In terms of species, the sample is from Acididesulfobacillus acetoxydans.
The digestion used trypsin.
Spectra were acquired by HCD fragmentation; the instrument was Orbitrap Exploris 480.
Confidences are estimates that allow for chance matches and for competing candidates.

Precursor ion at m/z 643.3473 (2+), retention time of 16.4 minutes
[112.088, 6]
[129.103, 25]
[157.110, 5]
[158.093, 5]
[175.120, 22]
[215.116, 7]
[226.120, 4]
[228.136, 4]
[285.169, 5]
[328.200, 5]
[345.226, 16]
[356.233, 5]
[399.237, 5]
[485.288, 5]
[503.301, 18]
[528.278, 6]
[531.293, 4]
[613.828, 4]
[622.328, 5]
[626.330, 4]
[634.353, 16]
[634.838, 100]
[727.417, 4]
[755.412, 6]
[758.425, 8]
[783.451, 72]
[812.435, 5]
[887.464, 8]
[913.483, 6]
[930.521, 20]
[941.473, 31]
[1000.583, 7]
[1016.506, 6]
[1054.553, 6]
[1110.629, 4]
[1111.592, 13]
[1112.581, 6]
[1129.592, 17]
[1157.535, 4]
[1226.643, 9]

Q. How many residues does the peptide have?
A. The peptide has 11 residues.

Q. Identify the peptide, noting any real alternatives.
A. RLEENIGELGR (confident)

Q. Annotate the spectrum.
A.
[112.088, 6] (Imm-R-NH3)
[129.103, 25] (?)
[157.110, 5] (y1-H2O)
[158.093, 5] (y1-NH3)
[175.120, 22] (y1)
[215.116, 7] (y2-NH3)
[226.120, 4] (?)
[228.136, 4] (?)
[285.169, 5] (?)
[328.200, 5] (y3-NH3)
[345.226, 16] (y3)
[356.233, 5] (?)
[399.237, 5] (b3)
[485.288, 5] (?)
[503.301, 18] (?)
[528.278, 6] (b4)
[531.293, 4] (y5)
[613.828, 4] (?)
[622.328, 5] (?)
[626.330, 4] (?)
[634.353, 16] (precursor-H2O 2+)
[634.838, 100] (precursor-NH3 2+)
[727.417, 4] (a6)
[755.412, 6] (b6)
[758.425, 8] (y7)
[783.451, 72] (?)
[812.435, 5] (b7)
[887.464, 8] (y8)
[913.483, 6] (a8)
[930.521, 20] (?)
[941.473, 31] (b8)
[1000.583, 7] (?)
[1016.506, 6] (y9)
[1054.553, 6] (b9)
[1110.629, 4] (?)
[1111.592, 13] (b10)
[1112.581, 6] (?)
[1129.592, 17] (y10)
[1157.535, 4] (?)
[1226.643, 9] (?)
Probable co-eluting peptide: LNKFPLVQNGR, 2+, precursor 643.37. Ions: b2 228.136, b3 356.233, b4 503.301, y7 783.451, y8 930.521